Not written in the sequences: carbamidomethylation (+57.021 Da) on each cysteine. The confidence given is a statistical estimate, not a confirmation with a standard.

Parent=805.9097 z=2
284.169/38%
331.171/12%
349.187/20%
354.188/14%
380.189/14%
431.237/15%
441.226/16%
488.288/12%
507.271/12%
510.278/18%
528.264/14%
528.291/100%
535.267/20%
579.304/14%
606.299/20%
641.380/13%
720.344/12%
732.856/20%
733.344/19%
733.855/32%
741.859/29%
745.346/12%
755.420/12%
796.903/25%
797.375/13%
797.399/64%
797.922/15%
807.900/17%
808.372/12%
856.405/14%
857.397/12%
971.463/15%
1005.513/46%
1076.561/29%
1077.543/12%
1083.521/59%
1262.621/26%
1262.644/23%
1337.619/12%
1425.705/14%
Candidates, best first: {"KGYWASYNIPFHK": "secure, 99%"}
PTMs: none; Elemental formula: C79H107N19O18; Calculated mass: 1609.8041 Da; Mass error: +0.4 ppm; Backbone bonds with an ion: 11 of 12; Source protein: Phospholipase B-like 1 (Plbd1, Q8VCI0); Location: 396-408; Taxon: Mus musculus; Measured neutral mass: 1609.805 Da; Stretches of unproven order: S6-Y7
Explained peaks:
| m/z | ion |
|---|---|
| 528.291 | y4+ |
| 797.399 | p-NH3++ |
| 1083.521 | b9+ |
| 1005.513 | y8+ |
| 284.169 | y2+ |
| 1076.561 | y9+ |
| 741.859 | y12++ |
| 1262.621 | y10+ |
| 796.903 | p-H2O++ |
| 606.299 | b5+ |
| 535.267 | b4+ |
| 732.856 | b12++ |
| 349.187 | b3+ |
| 733.344 | y12-NH3++ |
| 510.278 | y4-H2O+ |
| 431.237 | y3+ |
| 856.405 | b7+ |
| 1425.705 | y11+ |
| 641.380 | y5+ |
| 507.271 | a4+ |
| 331.171 | b3-H2O+ |
| 755.420 | y6+ |

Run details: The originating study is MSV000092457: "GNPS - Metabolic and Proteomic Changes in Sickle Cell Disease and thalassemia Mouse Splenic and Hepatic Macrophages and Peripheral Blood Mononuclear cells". This one is from Mus musculus. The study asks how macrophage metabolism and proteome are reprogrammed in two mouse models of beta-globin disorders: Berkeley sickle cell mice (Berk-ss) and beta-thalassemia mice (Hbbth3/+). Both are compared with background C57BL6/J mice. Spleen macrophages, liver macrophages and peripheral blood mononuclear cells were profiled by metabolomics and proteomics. Sample conditions: material: spleen macrophages; health: beta-thalassemia; genotype: Hbbth3/+ (heterozygous beta1/beta2 globin deletion). Peptides were generated by digestion with trypsin. Run on timsTOF Pro 2.